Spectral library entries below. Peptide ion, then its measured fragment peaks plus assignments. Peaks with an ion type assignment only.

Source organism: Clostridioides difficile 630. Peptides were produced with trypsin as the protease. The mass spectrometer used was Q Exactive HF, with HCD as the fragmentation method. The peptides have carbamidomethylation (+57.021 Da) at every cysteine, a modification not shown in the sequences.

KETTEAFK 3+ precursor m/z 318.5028
peak_mz 101.108; abundance 7; label a1
peak_mz 102.055; abundance 58; label immonium E
peak_mz 120.081; abundance 79; label immonium F
peak_mz 129.103; abundance 100; label y1-H2O
peak_mz 130.087; abundance 63; label y1-NH3
peak_mz 147.113; abundance 88; label y1
peak_mz 183.113; abundance 6; label y3²⁺
peak_mz 240.134; abundance 17; label b2-H2O
peak_mz 241.119; abundance 8; label b2-NH3
peak_mz 258.144; abundance 25; label b2
peak_mz 294.182; abundance 39; label y2
peak_mz 341.182; abundance 12; label b3-H2O
peak_mz 359.192; abundance 15; label b3
peak_mz 365.219; abundance 37; label y3
peak_mz 442.228; abundance 18; label b4-H2O
peak_mz 460.240; abundance 7; label b4
peak_mz 476.251; abundance 32; label y4-H2O
peak_mz 494.261; abundance 9; label y4
Reliability: confident, 99%

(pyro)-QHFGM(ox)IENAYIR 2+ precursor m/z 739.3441
peak_mz 110.072; abundance 6; label immonium H
peak_mz 120.081; abundance 11; label immonium F
peak_mz 136.076; abundance 14; label immonium Y
peak_mz 175.119; abundance 20; label y1
peak_mz 221.104; abundance 39; label a2
peak_mz 249.098; abundance 100; label b2
peak_mz 396.167; abundance 19; label b3
peak_mz 451.271; abundance 4; label y3
peak_mz 453.189; abundance 23; label b4
peak_mz 536.223; abundance 7; label b5-CH4SO
peak_mz 600.227; abundance 16; label b5
peak_mz 636.342; abundance 18; label y5
peak_mz 707.347; abundance 7; label p-CH4SO²⁺
peak_mz 730.339; abundance 4; label p-H2O²⁺
peak_mz 765.393; abundance 32; label y6
peak_mz 878.465; abundance 28; label y7
peak_mz 961.516; abundance 16; label y8-CH4SO
peak_mz 1018.533; abundance 49; label y9-CH4SO
peak_mz 1082.539; abundance 15; label y9
Reliability: probable, 90%

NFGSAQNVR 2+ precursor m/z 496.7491
peak_mz 120.081; abundance 51; label immonium F
peak_mz 158.093; abundance 1; label y1-NH3
peak_mz 175.119; abundance 12; label y1
peak_mz 200.103; abundance 1; label internal AQ
peak_mz 205.098; abundance 4; label internal FG
peak_mz 234.124; abundance 54; label a2
peak_mz 245.093; abundance 6; label b2-NH3
peak_mz 262.119; abundance 12; label b2
peak_mz 274.188; abundance 3; label y2
peak_mz 302.115; abundance 3; label b3-NH3
peak_mz 319.141; abundance 3; label b3
peak_mz 371.202; abundance 3; label y3-NH3
peak_mz 388.231; abundance 7; label y3
peak_mz 499.264; abundance 3; label y4-NH3
peak_mz 516.291; abundance 14; label y4
peak_mz 587.325; abundance 16; label y5
peak_mz 674.359; abundance 22; label y6
peak_mz 713.369; abundance 4; label y7-H2O
peak_mz 714.356; abundance 4; label y7-NH3
peak_mz 731.380; abundance 100; label y7
peak_mz 878.444; abundance 3; label y8
Reliability: confident, 99%

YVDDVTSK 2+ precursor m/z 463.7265
peak_mz 129.103; abundance 17; label y1-H2O
peak_mz 130.087; abundance 6; label y1-NH3
peak_mz 136.076; abundance 100; label immonium Y
peak_mz 147.113; abundance 10; label y1
peak_mz 216.135; abundance 3; label y2-H2O
peak_mz 234.145; abundance 14; label y2
peak_mz 235.144; abundance 53; label a2
peak_mz 263.140; abundance 4; label b2
peak_mz 317.183; abundance 1; label y3-H2O
peak_mz 330.130; abundance 8; label internal VDD
peak_mz 335.193; abundance 16; label y3
peak_mz 434.262; abundance 10; label y4
peak_mz 549.289; abundance 7; label y5
peak_mz 646.304; abundance 3; label y6-H2O
peak_mz 664.315; abundance 41; label y6
peak_mz 763.383; abundance 13; label y7
Reliability: confident, 99%

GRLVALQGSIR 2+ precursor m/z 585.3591
peak_mz 101.071; abundance 16; label immonium Q
peak_mz 158.092; abundance 20; label y1-NH3
peak_mz 173.128; abundance 25; label internal SI-CO
peak_mz 175.119; abundance 100; label y1
peak_mz 197.104; abundance 87; label b2-NH3
peak_mz 201.123; abundance 20; label internal SI
peak_mz 214.131; abundance 32; label b2
peak_mz 240.135; abundance 19; label internal GSI-H2O
peak_mz 249.160; abundance 21; label b5²⁺
peak_mz 258.145; abundance 17; label internal GSI
peak_mz 271.176; abundance 19; label y2-NH3
peak_mz 288.202; abundance 18; label y2
peak_mz 310.188; abundance 54; label b3-NH3
peak_mz 432.257; abundance 18; label y4
peak_mz 497.319; abundance 8; label b5
peak_mz 548.335; abundance 7; label y10-NH3²⁺
peak_mz 560.314; abundance 20; label y5
peak_mz 576.354; abundance 18; label p-H2O²⁺
peak_mz 576.852; abundance 25; label p-NH3²⁺
peak_mz 610.404; abundance 21; label b6
peak_mz 673.398; abundance 35; label y6
peak_mz 738.461; abundance 20; label b7
peak_mz 744.436; abundance 98; label y7
peak_mz 795.485; abundance 15; label b8
peak_mz 843.504; abundance 53; label y8
peak_mz 864.504; abundance 13; label b9-H2O
peak_mz 882.511; abundance 31; label b9
peak_mz 956.595; abundance 63; label y9
peak_mz 967.606; abundance 44; label a10
peak_mz 995.601; abundance 20; label b10
Reliability: confident, 99%

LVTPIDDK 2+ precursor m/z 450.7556
peak_mz 129.103; abundance 13; label y1-H2O
peak_mz 130.087; abundance 6; label y1-NH3
peak_mz 147.113; abundance 13; label y1
peak_mz 171.113; abundance 8; label internal TP-CO
peak_mz 181.097; abundance 2; label internal TP-H2O
peak_mz 183.149; abundance 10; label internal PI-CO
peak_mz 185.165; abundance 100; label a2
peak_mz 199.108; abundance 6; label internal TP
peak_mz 201.124; abundance 4; label internal VT
peak_mz 211.145; abundance 5; label internal PI
peak_mz 213.160; abundance 38; label b2
peak_mz 262.140; abundance 32; label y2
peak_mz 294.155; abundance 11; label y5²⁺
peak_mz 312.193; abundance 2; label internal TPI
peak_mz 314.207; abundance 5; label b3
peak_mz 326.172; abundance 15; label internal PID
peak_mz 335.674; abundance 2; label y6-H2O²⁺
peak_mz 344.679; abundance 4; label y6²⁺
peak_mz 360.140; abundance 1; label y3-NH3
peak_mz 377.167; abundance 31; label y3
peak_mz 385.208; abundance 1; label y7-H2O²⁺
peak_mz 427.218; abundance 10; label internal TPID
peak_mz 441.199; abundance 12; label internal PIDD
peak_mz 441.753; abundance 2; label p-H2O²⁺
peak_mz 490.249; abundance 11; label y4
peak_mz 569.294; abundance 4; label y5-H2O
peak_mz 587.303; abundance 48; label y5
peak_mz 670.343; abundance 11; label y6-H2O
peak_mz 688.352; abundance 57; label y6
peak_mz 787.421; abundance 4; label y7
Reliability: confident, 99%